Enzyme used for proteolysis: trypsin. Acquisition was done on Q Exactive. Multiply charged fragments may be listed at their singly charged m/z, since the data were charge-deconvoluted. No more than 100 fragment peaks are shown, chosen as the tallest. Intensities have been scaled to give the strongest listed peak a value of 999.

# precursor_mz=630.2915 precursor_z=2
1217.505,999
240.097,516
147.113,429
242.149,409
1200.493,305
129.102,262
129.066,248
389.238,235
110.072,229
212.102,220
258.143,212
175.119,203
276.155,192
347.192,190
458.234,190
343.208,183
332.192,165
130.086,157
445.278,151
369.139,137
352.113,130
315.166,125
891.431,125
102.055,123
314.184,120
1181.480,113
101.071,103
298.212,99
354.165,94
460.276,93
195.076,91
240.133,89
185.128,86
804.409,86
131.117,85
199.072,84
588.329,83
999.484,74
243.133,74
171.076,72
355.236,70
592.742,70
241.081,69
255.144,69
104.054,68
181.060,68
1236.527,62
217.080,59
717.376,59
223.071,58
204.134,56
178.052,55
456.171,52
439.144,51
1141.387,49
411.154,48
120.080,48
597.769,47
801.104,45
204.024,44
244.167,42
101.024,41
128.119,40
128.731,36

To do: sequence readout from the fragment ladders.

Precursor m/z = 630.2915, charge = 2+, neutral mass = 1258.568 Da.

Starting from water plus a proton (19.018), the y series reads from the C-terminus:
y1 147.113: +128.095 = K
y2 276.155: +129.042 = E
y3 347.192: +71.037 = A
y4 460.276: +113.084 = L/I
y5 588.329: +128.053 = Q
y6 717.376: +129.047 = E
y7 804.409: +87.033 = S
y8 891.431: +87.022 = S
Gap from the last y ion to MH+: 368.14 = a gap (residues unknown)

b series, read from the N-terminus, beginning at a proton (1.007):
b 240.097: +239.090 = a gap (residues unknown)
b 369.139: +129.042 = E
b 456.171: +87.032 = S

Putting the steps together: [gap 239.090]ESSEQLAEK. This is not a full sequence. L stands for leucine or isoleucine, which have the same mass.

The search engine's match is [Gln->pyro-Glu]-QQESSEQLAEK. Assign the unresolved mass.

239.090: [Gln->pyro-Glu]-QQ, 239.091 by calculation
The peptide's calculated mass is 1258.568 Da.

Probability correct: 99%
Fragment annotation: [(101.071, "imm. Q"), (102.055, "imm. E"), (129.102, "y1-H2O"), (130.086, "y1-NH3"), (147.113, "y1"), (212.102, "a2"), (223.071, "b2-NH3"), (240.097, "b2"), (258.143, "y2-H2O"), (276.155, "y2"), (347.192, "y3"), (352.113, "b3-NH3"), (369.139, "b3"), (439.144, "b4-NH3"), (456.171, "b4"), (460.276, "y4"), (588.329, "y5"), (717.376, "y6"), (804.409, "y7"), (891.431, "y8")]